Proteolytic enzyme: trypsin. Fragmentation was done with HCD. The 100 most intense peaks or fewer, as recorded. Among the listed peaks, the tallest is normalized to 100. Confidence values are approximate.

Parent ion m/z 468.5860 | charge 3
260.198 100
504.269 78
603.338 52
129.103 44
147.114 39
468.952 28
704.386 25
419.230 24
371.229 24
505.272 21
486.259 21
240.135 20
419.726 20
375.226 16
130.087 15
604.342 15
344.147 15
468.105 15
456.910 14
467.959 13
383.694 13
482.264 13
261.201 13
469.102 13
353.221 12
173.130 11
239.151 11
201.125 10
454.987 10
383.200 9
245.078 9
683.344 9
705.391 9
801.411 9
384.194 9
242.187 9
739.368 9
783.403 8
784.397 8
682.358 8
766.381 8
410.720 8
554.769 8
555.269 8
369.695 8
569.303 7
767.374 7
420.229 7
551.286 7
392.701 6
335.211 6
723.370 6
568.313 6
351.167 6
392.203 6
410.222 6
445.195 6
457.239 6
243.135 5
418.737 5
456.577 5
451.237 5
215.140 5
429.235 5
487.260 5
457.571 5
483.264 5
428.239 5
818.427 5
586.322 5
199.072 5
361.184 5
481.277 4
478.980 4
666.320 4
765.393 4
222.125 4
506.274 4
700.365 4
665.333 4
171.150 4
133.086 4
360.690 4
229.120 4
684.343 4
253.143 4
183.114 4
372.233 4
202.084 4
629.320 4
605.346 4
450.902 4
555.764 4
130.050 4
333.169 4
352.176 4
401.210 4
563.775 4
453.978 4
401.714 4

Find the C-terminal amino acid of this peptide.
Lysine (K)

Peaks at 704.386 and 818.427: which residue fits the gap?
The spacing of 114.041 matches asparagine (N), whose residue mass is 114.043.

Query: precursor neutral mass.
First m/z − 1.00728, then × 3: 1402.736 Da.

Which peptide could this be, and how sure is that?
QKIESNTVEDIK
Confidence: 99%
Other contenders: none close

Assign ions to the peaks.
147.11  y(1)
260.20  y(2)
375.23  y(3)
504.27  y(4)
603.34  y(5)
704.39  y(6)
818.43  y(7)
383.20  y(10)+++
586.32  b(5)
700.37  b(6)
801.41  b(7)
401.21  b(7)++
629.32  b(11)++
129.10  y(1)-H2O
130.09  y(1)-NH3
242.19  y(2)-H2O
486.26  y(4)-H2O
239.15  b(2)-H2O
240.14  b(2)-NH3
353.22  b(3)-NH3
481.28  b(4)-H2O
482.26  b(4)-NH3
568.31  b(5)-H2O
682.36  b(6)-H2O
683.34  b(6)-NH3
783.40  b(7)-H2O
392.20  b(7)-H2O++
392.70  b(7)-NH3++
563.78  b(10)-H2O++
173.13  TV-CO internal
183.11  TV-H2O internal
201.13  TV internal
202.08  SN internal
215.14  IE-CO internal
229.12  VE internal
243.14  IE internal
245.08  ED internal
344.15  VED internal
371.23  KIE internal
445.20  TVED internal
261.20  y(2) isotope
372.23  KIE internal isotope
401.71  b(7)++ isotope
483.26  b(4)-NH3 isotope
487.26  y(4)-H2O isotope
505.27  y(4) isotope
506.27  y(4) 2nd isotope
604.34  y(5) isotope
605.35  y(5) 2nd isotope
684.34  b(6)-NH3 isotope
705.39  y(6) isotope